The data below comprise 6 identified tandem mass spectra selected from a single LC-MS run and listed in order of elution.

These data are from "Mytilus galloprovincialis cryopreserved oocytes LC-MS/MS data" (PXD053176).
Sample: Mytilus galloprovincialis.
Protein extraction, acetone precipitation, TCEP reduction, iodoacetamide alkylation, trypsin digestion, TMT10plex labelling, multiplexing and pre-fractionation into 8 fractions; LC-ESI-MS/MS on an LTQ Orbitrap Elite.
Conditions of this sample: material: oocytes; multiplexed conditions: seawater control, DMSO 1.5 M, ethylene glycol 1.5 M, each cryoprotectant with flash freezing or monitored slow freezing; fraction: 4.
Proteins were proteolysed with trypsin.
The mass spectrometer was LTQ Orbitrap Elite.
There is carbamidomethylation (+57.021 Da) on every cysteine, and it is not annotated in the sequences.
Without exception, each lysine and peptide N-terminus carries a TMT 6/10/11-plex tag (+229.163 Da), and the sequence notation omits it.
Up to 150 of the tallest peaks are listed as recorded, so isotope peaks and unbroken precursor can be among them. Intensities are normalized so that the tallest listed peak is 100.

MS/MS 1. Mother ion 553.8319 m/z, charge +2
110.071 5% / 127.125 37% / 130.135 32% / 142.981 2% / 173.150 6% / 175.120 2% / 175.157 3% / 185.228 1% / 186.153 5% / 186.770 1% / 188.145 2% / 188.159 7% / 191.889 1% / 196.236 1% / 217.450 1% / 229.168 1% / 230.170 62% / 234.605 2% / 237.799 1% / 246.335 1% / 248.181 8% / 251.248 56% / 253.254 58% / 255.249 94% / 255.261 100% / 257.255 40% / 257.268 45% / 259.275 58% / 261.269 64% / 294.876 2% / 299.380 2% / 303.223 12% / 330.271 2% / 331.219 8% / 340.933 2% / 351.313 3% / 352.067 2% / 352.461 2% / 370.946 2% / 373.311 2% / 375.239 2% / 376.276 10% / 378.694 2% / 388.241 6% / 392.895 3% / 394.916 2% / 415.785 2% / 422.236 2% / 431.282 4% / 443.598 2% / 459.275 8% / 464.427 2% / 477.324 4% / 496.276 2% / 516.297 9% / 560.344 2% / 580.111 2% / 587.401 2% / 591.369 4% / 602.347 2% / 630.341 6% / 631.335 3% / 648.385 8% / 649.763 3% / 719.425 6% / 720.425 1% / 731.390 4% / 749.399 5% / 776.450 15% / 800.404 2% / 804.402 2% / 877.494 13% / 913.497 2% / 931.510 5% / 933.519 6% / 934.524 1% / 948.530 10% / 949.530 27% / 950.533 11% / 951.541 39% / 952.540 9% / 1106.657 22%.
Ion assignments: reporter at 127.13 | reporter at 130.14 | intact tag at 230.17 | a_1 at 303.22 | b_1 at 331.22 | y_1 at 376.28 | b_2 at 388.24 | a_3 at 431.28 | b_3 at 459.28 | y_2 at 477.32 | b_4 at 516.30 | y_3 at 591.37 | a_5 at 602.35 | b_5 at 630.34 | y_4 at 648.39 | y_5 at 719.43 | y_5 isotope at 720.43 | b_6 at 731.39 | y_6 at 776.45 | parent at 1106.66
Interpretation: TGAGNTK
ID confidence: good
Modified residues: only the fixed ones
Error: -0.4 ppm
Cleavages seen: 6 of 6
Protein: ZP domain-containing protein (MGAL_10B089244, A0A8B6GJD2)
Location: 261-267

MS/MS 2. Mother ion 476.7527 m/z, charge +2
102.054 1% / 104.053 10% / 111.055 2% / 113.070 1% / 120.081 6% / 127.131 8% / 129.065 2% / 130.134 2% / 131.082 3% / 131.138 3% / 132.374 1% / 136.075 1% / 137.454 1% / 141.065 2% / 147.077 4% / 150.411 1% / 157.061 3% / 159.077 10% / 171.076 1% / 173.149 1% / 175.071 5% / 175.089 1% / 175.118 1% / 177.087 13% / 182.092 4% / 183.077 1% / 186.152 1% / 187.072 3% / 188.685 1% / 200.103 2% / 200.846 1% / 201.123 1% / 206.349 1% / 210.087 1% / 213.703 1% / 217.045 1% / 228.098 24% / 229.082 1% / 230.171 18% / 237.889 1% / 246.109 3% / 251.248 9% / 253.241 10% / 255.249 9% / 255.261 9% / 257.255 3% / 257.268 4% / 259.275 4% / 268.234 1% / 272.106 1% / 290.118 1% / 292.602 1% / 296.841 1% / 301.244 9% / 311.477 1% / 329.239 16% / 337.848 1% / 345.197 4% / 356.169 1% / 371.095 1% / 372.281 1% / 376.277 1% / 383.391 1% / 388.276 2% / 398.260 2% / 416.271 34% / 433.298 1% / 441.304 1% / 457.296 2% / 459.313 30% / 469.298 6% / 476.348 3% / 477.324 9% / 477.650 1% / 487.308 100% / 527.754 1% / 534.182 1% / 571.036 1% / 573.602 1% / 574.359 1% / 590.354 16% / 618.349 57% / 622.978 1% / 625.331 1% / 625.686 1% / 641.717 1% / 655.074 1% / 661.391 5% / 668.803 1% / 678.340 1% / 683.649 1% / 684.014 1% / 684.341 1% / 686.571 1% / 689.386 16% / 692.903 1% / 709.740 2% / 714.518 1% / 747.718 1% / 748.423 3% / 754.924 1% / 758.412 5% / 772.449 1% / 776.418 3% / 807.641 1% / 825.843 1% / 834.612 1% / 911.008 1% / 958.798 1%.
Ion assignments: imm(M) at 104.05 | reporter at 127.13 | reporter at 130.13 | reporter at 131.14 | int. SS-CO at 147.08 | int. SS-H2O at 157.06 | y_2-H2O at 159.08 | int. SS at 175.07 | y_2 at 177.09 | intact tag at 230.17 | y_3-H2O at 246.11 | int. SAM-H2O at 272.11 | int. SAM at 290.12 | a_1 at 301.24 | b_1 at 329.24 | a_2 at 388.28 | b_2-H2O at 398.26 | b_2 at 416.27 | a_3 at 459.31 | b_3-H2O at 469.30 | b_3 at 487.31 | a_4 at 590.35 | b_4 at 618.35 | a_5 at 661.39 | b_5 at 689.39 | a_6 at 748.42 | b_6-H2O at 758.41 | b_6 at 776.42
Interpretation: VSAMASSA
ID confidence: firm
Modified residues: only the fixed ones
Error: +1.1 ppm
Cleavages seen: 6 of 7
Protein: ZP domain-containing protein (MGAL_10B089244, A0A8B6GJD2)
Location: 397-404

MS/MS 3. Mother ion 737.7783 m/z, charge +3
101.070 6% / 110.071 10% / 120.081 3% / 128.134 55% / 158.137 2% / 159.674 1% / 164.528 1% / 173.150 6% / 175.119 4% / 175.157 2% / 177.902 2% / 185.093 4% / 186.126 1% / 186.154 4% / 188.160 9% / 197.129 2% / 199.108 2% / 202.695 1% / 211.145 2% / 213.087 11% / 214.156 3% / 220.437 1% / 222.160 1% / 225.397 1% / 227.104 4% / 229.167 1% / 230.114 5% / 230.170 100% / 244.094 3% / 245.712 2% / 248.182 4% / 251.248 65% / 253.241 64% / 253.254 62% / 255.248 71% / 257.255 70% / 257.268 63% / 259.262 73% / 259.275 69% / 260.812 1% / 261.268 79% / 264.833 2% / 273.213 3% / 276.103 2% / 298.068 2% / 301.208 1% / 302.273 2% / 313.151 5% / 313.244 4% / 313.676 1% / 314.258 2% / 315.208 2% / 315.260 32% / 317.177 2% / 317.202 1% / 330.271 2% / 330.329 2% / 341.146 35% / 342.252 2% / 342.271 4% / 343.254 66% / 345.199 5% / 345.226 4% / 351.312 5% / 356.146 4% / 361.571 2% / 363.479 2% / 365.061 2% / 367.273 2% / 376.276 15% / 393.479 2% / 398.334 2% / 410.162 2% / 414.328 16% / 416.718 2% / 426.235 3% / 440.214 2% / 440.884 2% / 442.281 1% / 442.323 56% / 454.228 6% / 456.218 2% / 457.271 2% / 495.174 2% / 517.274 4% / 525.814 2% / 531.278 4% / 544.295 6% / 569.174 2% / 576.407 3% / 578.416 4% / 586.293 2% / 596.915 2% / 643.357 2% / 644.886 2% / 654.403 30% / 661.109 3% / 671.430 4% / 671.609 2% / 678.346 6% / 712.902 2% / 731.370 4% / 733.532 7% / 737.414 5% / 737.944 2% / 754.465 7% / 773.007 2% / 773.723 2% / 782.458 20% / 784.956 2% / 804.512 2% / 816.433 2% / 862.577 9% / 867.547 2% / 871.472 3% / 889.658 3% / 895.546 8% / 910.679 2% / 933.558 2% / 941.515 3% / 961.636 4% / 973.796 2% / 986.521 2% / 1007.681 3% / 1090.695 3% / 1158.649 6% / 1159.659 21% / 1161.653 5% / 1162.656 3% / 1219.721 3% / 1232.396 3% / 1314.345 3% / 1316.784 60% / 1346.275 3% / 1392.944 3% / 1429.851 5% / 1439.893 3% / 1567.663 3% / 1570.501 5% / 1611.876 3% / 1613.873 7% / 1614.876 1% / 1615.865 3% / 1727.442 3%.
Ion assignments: imm(Q) at 101.07 | reporter at 128.13 | intact tag at 230.17 | a_1 at 315.26 | int. PDQ at 341.15 | b_1 at 343.25 | int. PEE at 356.15 | y_2^2+ at 367.27 | y_1 at 376.28 | a_2 at 414.33 | int. VPDQ at 440.21 | b_2 at 442.32 | int. PDQL at 454.23 | b_4 at 654.40 | y_2 at 733.53 | a_5 at 754.47 | b_5 at 782.46 | y_3 at 862.58 | a_6 at 867.55 | b_6 at 895.55 | int. PEEVEK at 941.52 | y_4 at 961.64 | y_5 at 1090.70 | y_6 at 1219.72 | y_7 at 1316.78
Interpretation: LVPDQLPEEVEKK
ID confidence: firm
Modified residues: only the fixed ones
Error: +0.0 ppm
Cleavages seen: 11 of 12
Protein: Cytosolic nonspecific dipeptidase (MGAL_10B057153, A0A8B6GU63)
Location: 32-44

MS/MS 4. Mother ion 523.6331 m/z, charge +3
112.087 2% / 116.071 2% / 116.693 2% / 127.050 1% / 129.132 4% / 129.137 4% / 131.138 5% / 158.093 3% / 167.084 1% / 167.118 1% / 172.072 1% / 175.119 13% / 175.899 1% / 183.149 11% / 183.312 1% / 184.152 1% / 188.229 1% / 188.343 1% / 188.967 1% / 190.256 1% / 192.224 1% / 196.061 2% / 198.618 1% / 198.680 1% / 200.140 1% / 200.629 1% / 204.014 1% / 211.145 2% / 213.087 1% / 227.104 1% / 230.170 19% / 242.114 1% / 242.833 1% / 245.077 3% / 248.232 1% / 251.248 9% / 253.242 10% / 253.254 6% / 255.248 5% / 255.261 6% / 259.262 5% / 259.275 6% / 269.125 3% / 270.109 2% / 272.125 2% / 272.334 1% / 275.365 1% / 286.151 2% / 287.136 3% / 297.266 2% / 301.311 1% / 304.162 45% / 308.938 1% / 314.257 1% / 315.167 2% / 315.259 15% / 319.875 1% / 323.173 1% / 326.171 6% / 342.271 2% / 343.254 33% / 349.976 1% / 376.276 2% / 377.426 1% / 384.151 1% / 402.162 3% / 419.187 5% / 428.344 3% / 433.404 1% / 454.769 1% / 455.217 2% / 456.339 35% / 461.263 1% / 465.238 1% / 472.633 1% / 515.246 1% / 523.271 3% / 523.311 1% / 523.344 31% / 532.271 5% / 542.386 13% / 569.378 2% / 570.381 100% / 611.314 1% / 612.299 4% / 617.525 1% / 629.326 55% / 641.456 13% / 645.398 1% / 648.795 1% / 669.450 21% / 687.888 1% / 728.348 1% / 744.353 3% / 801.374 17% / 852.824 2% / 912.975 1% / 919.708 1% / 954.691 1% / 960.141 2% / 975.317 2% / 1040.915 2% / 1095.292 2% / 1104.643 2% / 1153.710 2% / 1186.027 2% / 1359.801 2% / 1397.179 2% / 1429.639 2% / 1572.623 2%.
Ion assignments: imm(R-NH3) at 112.09 | reporter at 129.13 | reporter at 129.14 | reporter at 131.14 | y_1-NH3 at 158.09 | y_1 at 175.12 | int. PI-CO at 183.15 | int. PI-CO isotope at 184.15 | int. PI at 211.15 | int. DP at 213.09 | intact tag at 230.17 | int. DE at 245.08 | int. GDP at 270.11 | int. VGD at 272.13 | y_2-H2O at 286.15 | y_2-NH3 at 287.14 | y_2 at 304.16 | y_5^2+ at 315.17 | a_1 at 315.26 | int. DPI at 326.17 | b_1 at 343.25 | y_3-NH3 at 402.16 | y_3 at 419.19 | a_2 at 428.34 | int. PIDE at 455.22 | b_2 at 456.34 | y_4-NH3 at 515.25 | y_4 at 532.27 | a_3 at 542.39 | b_3 at 570.38 | y_5-H2O at 611.31 | y_5-NH3 at 612.30 | y_5 at 629.33 | a_4 at 641.46 | b_4 at 669.45 | y_6 at 744.35 | y_7 at 801.37
Interpretation: IINVVGDPIDER
ID confidence: firm
Modified residues: only the fixed ones
Error: +0.1 ppm
Cleavages seen: 11 of 11
Protein: ATP synthase subunit beta (MGAL_10B034457, A0A8B6H7T7)
Location: 170-181

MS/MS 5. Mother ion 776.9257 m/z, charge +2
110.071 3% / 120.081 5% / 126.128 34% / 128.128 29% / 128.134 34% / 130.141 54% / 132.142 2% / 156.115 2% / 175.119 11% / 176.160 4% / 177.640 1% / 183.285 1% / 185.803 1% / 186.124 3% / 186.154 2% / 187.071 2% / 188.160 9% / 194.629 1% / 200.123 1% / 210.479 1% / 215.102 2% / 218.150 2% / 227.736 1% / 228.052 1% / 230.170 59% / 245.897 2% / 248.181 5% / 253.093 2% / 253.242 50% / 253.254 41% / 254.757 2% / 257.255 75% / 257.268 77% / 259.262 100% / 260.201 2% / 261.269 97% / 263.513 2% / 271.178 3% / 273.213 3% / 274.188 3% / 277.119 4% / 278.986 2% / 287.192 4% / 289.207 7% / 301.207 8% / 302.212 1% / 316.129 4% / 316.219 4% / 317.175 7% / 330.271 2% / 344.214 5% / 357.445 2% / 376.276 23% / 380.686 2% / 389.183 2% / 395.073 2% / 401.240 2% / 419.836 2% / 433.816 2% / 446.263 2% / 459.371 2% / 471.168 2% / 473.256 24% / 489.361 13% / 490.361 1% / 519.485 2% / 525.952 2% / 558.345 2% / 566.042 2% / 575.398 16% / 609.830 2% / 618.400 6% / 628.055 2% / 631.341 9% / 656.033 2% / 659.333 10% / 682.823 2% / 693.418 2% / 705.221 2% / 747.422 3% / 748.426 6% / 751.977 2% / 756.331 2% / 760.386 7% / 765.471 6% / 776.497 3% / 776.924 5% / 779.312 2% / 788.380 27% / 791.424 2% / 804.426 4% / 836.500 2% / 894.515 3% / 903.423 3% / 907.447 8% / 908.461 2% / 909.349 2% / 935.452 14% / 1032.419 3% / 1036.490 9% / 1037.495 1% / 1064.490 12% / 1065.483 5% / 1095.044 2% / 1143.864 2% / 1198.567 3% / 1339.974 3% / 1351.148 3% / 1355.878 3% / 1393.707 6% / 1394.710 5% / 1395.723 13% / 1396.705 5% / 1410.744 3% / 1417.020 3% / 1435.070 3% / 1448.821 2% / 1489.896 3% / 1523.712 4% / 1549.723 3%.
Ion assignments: imm(F) at 120.08 | reporter at 126.13 | reporter at 128.13 | reporter at 128.13 | reporter at 130.14 | intact tag at 230.17 | b_1 at 287.19 | a_2 at 316.22 | b_2 at 344.21 | y_1 at 376.28 | b_3 at 473.26 | y_2 at 489.36 | y_2 isotope at 490.36 | y_3 at 618.40 | a_4 at 631.34 | b_4 at 659.33 | a_5 at 760.39 | y_4 at 765.47 | parent^2+ at 776.92 | b_5 at 788.38 | y_5 at 894.52 | a_6 at 907.45 | b_6 at 935.45 | a_7 at 1036.49 | a_7 isotope at 1037.50 | b_7 at 1064.49
Interpretation: GGEWEFEIK
ID confidence: firm
Modified residues: only the fixed ones
Error: +1.9 ppm
Cleavages seen: 8 of 8

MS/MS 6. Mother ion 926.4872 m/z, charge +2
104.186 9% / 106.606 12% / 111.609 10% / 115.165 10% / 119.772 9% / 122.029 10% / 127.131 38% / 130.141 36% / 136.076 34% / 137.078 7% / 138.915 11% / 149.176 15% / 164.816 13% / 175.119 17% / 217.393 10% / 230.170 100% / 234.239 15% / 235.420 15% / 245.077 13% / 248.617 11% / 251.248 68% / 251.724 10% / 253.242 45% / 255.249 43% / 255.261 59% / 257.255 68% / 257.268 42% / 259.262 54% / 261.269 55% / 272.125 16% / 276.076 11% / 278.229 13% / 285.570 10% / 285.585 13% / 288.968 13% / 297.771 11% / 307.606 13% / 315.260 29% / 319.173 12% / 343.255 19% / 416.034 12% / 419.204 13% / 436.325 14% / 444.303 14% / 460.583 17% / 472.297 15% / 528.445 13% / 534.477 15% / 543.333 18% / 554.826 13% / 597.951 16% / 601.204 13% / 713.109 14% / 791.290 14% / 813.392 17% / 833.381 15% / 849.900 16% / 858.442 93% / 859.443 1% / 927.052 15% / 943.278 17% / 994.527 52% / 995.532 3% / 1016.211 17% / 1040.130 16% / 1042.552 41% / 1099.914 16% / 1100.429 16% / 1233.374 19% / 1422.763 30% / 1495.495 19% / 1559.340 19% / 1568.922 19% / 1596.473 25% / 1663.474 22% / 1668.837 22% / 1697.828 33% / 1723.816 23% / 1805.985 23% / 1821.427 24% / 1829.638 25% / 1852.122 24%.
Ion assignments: reporter at 127.13 | reporter at 130.14 | imm(Y) at 136.08 | imm(Y) isotope at 137.08 | y_1 at 175.12 | intact tag at 230.17 | a_1 at 315.26 | y_3 at 319.17 | b_1 at 343.26 | a_2 at 444.30 | b_2 at 472.30 | b_3 at 543.33 | b_6 at 858.44 | b_6 isotope at 859.44 | y_9 at 994.53 | y_9 isotope at 995.53
Interpretation: LEAAEDIAYQLSGSR
ID confidence: firm
Modified residues: only the fixed ones
Error: +1.2 ppm
Cleavages seen: 6 of 14